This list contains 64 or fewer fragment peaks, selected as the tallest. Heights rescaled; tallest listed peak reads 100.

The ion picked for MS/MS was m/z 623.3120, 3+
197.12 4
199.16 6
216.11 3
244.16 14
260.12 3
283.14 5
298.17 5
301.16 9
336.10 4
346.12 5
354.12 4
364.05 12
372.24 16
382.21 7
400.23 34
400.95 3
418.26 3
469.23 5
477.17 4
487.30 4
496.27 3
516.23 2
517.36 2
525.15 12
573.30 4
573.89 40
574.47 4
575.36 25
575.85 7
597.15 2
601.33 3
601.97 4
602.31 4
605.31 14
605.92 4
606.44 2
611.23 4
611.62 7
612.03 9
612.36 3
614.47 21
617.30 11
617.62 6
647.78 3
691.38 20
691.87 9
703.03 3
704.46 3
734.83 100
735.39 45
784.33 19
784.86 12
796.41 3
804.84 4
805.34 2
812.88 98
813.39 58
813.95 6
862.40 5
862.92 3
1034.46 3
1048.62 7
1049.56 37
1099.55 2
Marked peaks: {"216.11": "a3", "244.16": "b3", "260.12": "y2-H2O", "283.14": "b4-H2O", "301.16": "b4", "372.24": "a5", "382.21": "b5-H2O", "400.23": "b5", "469.23": "b6-H2O", "487.30": "b6", "575.36": "y16+++", "601.33": "y5-H2O", "602.31": "y5-NH3", "647.78": "y11++", "691.38": "y12++", "734.83": "y13++", "784.33": "y14++", "812.88": "y15++", "862.40": "y16++"}
Proposed peptide: SGVGVSSM(ox)GVM(ox)KPELVMK
Probability correct: 0.80
Other contenders: SGVGVSSM(ox)GVMKPELVM(ox)K 0.05
Source protein: V-type proton ATPase proteolipid subunit (AB1Y20_009433, A0AB34K3X4)
Species: Prymnesium parvum

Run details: Organism(s): Prymnesium parvum. The sample: strain: 12B1; material: lyophilized cell pellet; extract: tryptic peptides (urea/SDS lysate). For digestion, trypsin was used. Fragmentation: CID; instrument: Orbitrap Fusion. Expect fragment mass errors of up to 0.5 m/z.